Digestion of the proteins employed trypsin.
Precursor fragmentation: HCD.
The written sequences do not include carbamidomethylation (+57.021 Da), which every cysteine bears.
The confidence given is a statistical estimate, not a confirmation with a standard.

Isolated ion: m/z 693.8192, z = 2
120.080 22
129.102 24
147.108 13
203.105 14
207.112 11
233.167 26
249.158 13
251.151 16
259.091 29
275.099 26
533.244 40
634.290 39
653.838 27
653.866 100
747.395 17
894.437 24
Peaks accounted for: -
Interpretation: unknown